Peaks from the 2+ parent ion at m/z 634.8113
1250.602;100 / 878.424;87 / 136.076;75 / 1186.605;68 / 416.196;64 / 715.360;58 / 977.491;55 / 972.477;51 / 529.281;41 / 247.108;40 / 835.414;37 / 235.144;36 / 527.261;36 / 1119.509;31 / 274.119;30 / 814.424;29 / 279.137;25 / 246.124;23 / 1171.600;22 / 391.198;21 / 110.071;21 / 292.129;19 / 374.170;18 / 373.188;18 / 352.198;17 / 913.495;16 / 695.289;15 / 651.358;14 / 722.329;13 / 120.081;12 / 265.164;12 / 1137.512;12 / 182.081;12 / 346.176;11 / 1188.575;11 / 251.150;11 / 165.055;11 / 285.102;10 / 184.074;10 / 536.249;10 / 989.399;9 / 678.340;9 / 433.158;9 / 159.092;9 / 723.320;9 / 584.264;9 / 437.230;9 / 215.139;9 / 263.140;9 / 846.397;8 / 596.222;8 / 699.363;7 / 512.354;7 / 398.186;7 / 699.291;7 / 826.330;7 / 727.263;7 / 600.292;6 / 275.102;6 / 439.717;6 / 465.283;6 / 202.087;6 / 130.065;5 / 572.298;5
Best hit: QYVYWLHM(ox)L
Confidence: 0.99
Mods: oxidation on M8
Chemical formula: C62H85N13O14S
Precursor mass error: +1.6 ppm
Cleavages seen: 7 of 8
Source protein: Protein lifeguard 3 (TMBIM1, Q969X1)
Protein positions: 244-252
Residues whose order the peaks leave open: Q1-Y2
Identified fragments: H immonium 110.071, Y immonium 136.076, W immonium 159.092, y(2)-CH4SO 215.139, internal YV-CO 235.144, internal LH 251.150, internal YV 263.140, b(2)-H2O 274.119, b(2)-NH3 275.102, y(2) 279.137, internal HM(ox) 285.102, b(2) 292.129, y(3)-CH4SO 352.198, b(3)-H2O 373.188, b(3)-NH3 374.170, b(3) 391.198, y(3)-H2O 398.186, y(3) 416.196, internal WLH 437.230, y(6)++ 439.717, y(4)-CH4SO 465.283, y(4) 529.281, b(4)-H2O 536.249, internal WLHM(ox) 584.264, internal YWLH 600.292, y(5)-CH4SO 651.358, y(5) 715.360, b(5)-H2O 722.329, b(5)-NH3 723.320, y(6)-CH4SO 814.424, b(6)-H2O 835.414, y(6) 878.424, y(7)-CH4SO 913.495, b(7)-H2O 972.477, y(7) 977.491, b(8)-H2O 1119.509, b(8) 1137.512

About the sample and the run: The biological material was derived from Homo sapiens. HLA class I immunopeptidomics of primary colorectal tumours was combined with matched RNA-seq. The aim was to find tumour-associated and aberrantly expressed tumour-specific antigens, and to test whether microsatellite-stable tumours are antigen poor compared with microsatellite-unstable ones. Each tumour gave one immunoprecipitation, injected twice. Sample conditions: material: primary tumor tissue (large intestine); clinical group: colorectal adenocarcinoma; extract: HLA class I peptides (W6/32 immunoprecipitation). Undigested sample; no protease applied. Mass spectrometer: Orbitrap Ascend.